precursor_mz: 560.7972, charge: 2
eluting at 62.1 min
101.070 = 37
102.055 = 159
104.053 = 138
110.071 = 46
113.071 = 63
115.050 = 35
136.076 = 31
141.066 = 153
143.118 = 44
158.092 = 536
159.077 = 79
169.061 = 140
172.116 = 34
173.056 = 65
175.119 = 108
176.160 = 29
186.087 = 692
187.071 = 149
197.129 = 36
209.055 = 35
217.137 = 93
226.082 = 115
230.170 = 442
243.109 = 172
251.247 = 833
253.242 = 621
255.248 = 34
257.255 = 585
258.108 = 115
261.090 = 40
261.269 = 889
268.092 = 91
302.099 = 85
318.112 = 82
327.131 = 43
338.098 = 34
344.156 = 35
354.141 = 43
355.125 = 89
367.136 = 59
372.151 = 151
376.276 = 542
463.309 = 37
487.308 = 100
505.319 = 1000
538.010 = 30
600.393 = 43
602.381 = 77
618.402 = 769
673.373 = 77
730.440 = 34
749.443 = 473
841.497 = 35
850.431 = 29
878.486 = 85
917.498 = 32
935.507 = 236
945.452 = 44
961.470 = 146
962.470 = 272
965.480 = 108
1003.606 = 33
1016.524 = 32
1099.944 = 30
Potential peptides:
- NAGEMIEK(tmt) [confident, 99%]
Chemical formula: C44[13C]4H82N11[15N]O16S; Monoisotopic mass: 1119.5797 Da; Explained intensity: 56%; Cleavages seen: 6 of 7; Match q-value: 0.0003; Precursor neutral mass: 1119.580 Da; Residues the ladder does not order: N1-A2
Explained peaks: 102.055 is E immonium; 104.053 is M immonium; 158.092 is a2; 159.077 is int. GE-CO; 169.061 is b2-NH3; 186.087 is b2; 187.071 is int. GE; 226.082 is b3-NH3; 230.170 is whole tag; 243.109 is b3; 258.108 is int. AGE; 261.090 is int. EM; 318.112 is int. GEM; 344.156 is a4; 354.141 is b4-H2O; 355.125 is b4-NH3; 372.151 is b4; 376.276 is y1; 487.308 is y2-H2O; 505.319 is y2; 600.393 is y3-H2O; 618.402 is y3; 749.443 is y4; 878.486 is y5; 917.498 is y6-H2O; 935.507 is y6

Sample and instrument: The origin of the sample is Mytilus galloprovincialis. Sample conditions: run type: fraction series; material: gills; mixed conditions: control, solvent control (acetone) and TDCPP 10 µg/L at 7 and 28 days; extract: high pH reversed-phase peptide fraction; fraction: fraction 1. The sample was digested using trypsin. The experiment used LTQ Orbitrap Elite as its mass spectrometer.